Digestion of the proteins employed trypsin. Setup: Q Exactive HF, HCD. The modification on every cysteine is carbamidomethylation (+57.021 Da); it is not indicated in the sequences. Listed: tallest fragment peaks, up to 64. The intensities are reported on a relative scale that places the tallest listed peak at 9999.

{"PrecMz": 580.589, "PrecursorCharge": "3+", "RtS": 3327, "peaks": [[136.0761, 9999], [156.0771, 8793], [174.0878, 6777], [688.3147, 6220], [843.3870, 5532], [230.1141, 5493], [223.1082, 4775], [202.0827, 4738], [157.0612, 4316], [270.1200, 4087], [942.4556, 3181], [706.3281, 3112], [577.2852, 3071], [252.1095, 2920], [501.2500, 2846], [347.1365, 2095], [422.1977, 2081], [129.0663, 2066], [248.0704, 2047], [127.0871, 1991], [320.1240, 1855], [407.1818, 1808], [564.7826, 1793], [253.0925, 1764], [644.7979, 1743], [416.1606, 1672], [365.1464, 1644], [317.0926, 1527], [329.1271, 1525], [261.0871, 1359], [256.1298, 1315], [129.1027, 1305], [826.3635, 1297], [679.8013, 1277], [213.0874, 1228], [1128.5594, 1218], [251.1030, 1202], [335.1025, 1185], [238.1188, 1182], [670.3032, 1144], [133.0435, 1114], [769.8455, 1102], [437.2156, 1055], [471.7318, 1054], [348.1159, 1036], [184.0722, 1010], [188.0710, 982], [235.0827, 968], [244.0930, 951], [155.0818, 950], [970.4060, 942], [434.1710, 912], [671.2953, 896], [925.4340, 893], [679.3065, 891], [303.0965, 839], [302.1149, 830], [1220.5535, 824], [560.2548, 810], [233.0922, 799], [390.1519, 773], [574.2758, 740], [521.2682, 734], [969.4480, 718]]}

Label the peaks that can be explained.
156.0771 y1 +H
270.1200 y2 +N
407.1818 y3 +H
577.2852 y5 +GL
706.3281 y6 +E
843.3870 y7 +H
422.1977 y7(2+)
942.4556 y8 +V
471.7318 y8(2+)
521.2682 y9(2+) +V
1128.5594 y10 +S
564.7826 y10(2+)
644.7979 y11(2+) +C
688.3147 y12(2+) +S
769.8455 y13(2+) +Y
202.0827 b2 +NS
365.1464 b3 +Y
252.1095 y2-18
253.0925 y2-17
390.1519 y3-17
560.2548 y5-17
826.3635 y7-17
925.4340 y8-17
679.3065 y12-18(2+)
679.8013 y12-17(2+)
184.0722 b2-18
347.1365 b3-18
348.1159 b3-17
434.1710 b4-18
174.0878 a2
223.1082 int(SY-28)
233.0922 int(SY-18)
248.0704 int(SC)
251.1030 int(SY)
317.0926 int(SCS-18)
335.1025 int(SCS)
437.2156 int(HEGL)
133.0435 imm C(cam)
136.0761 imm Y

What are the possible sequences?
- NSYSCSVVHEGLHNH: firm

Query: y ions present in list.
y1, y2, y3, y5, y6, y7, y8, y9, y10, y11, y12 and y13.